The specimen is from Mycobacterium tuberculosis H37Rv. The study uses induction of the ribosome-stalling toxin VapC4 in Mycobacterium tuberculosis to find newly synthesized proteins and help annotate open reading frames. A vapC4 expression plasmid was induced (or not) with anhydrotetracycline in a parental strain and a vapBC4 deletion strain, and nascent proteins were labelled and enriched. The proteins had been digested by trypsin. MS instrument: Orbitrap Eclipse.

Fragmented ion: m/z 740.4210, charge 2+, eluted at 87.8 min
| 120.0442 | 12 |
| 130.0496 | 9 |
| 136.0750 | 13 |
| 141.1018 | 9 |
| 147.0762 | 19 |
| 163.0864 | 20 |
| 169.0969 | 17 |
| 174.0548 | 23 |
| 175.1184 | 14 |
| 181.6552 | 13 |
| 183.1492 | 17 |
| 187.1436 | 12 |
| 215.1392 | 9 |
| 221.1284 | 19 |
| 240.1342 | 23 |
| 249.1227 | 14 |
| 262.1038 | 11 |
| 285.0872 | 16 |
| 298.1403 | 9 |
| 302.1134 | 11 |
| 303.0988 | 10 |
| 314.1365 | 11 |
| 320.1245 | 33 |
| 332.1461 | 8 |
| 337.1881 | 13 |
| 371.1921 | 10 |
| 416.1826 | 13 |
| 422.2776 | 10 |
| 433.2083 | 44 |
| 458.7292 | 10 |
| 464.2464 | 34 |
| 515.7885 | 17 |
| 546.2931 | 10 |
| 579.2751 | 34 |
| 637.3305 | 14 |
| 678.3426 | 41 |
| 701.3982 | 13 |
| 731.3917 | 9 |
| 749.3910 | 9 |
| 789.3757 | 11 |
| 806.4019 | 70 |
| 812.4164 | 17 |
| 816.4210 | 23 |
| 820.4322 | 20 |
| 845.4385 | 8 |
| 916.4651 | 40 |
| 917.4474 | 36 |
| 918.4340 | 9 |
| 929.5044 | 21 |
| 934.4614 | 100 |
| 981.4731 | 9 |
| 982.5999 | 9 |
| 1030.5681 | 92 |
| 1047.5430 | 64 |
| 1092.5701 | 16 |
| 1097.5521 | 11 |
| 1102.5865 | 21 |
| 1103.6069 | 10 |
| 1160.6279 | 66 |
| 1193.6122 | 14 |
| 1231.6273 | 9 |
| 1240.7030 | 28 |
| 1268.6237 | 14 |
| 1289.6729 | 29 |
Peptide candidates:
1) PAAPIPLASPNIYR: 99%
PTMs: none
Monoisotopic mass: 1478.8245 Da
Mass error: +2.0 ppm
Explained intensity: 18%
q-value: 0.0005
Taxon: Mycobacterium tuberculosis
Residues the ladder does not order: P1-A2, P6-L7, S9-Y13
Ions assigned:
* 175.1184 = y1
* 749.3910 = y6
* 820.4322 = y7
* 1030.5681 = y9
* 515.7885 = y9++
* 1240.7030 = y11
* 169.0969 = b2
* 240.1342 = b3
* 337.1881 = b4
* 141.1018 = a2
* 136.0750 = Imm-Y